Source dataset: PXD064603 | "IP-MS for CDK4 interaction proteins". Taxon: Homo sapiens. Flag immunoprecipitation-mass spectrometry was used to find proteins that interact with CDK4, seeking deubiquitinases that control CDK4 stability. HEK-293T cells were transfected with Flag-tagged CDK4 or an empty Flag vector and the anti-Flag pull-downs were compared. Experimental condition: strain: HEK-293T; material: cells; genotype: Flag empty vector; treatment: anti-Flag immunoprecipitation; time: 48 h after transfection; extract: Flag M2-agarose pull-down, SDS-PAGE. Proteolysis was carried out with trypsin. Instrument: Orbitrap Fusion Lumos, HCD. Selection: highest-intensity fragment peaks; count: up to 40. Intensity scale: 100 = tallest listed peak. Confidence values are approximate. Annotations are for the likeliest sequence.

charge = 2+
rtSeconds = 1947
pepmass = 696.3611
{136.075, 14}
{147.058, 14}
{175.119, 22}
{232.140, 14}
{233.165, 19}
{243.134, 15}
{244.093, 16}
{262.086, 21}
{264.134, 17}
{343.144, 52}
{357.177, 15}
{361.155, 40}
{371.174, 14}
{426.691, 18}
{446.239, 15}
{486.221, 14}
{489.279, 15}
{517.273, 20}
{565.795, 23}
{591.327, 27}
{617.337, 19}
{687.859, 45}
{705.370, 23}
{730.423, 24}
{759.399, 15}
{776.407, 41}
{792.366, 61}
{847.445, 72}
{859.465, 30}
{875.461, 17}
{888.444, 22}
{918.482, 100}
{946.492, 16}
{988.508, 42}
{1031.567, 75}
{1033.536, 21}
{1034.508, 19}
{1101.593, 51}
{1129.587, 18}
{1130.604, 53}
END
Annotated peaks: y1 +R 175.119 | y2 +G 232.140 | y5 +PVY 591.327 | y6 +N 705.370 | y7 +A 776.407 | y8 +A 847.445 | y9 +A 918.482 | y10 +L 1031.567 | b2 +C(pam)S 262.086 | b3 +V 361.155 | b3-18 343.144 | a1 147.058 | Imm-Y 136.075
Shortlist:
1. C(pam)SVLAAANPVYGR (prob. 75%)
Precursor neutral mass: 1390.708 Da